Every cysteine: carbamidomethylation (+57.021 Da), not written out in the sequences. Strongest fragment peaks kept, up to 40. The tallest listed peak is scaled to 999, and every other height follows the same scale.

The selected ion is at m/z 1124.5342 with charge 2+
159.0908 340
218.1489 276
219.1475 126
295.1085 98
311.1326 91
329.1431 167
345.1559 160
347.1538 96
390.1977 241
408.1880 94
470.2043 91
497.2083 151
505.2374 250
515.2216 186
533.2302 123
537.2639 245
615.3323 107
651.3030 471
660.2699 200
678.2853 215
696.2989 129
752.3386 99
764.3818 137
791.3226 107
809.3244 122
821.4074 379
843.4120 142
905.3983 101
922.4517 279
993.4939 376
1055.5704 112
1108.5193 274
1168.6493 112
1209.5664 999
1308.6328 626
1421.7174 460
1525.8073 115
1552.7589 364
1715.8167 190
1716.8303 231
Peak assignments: 218.15 [y2 +AK], 390.20 [y4 +GD], 537.26 [y5 +F], 651.30 [y6 +N], 764.38 [y7 +L], 821.41 [y8 +G], 922.45 [y9 +T], 993.49 [y10 +A], 1108.52 [y11 +D], 1209.57 [y12 +T], 1308.63 [y13 +V], 1421.72 [y14 +L], 1552.76 [y15 +M], 1715.82 [y16 +Y], 347.15 [b4], 533.23 [b5 +W], 696.30 [b6 +Y], 329.14 [b4-H2O], 515.22 [b5-H2O], 678.29 [b6-H2O], 809.32 [b7-H2O], 505.24 [a5], 295.11 [internal YM], 345.16 [internal TGW], 159.09 [Imm-W], 1716.83 [y16 iso1]
Likeliest peptide: STTGWYMLVTDATGLNFGDAK
Posterior probability: 99%
Elemental formula: C100H150N24O33S | Theoretical neutral mass: 2247.0518 Da | Precursor mass error: +0.9 ppm | Explained intensity: 82% | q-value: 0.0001 | From protein: MAM domain-containing protein (TRIADDRAFT_64188, B3S5U0) | Position in protein: 1106-1126 | Observed mass: 2247.054 Da

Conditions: The origin of the sample is Trichoplax sp. H2. Sample conditions: material: whole animals. The protease used was trypsin. Measured on Q Exactive (HCD).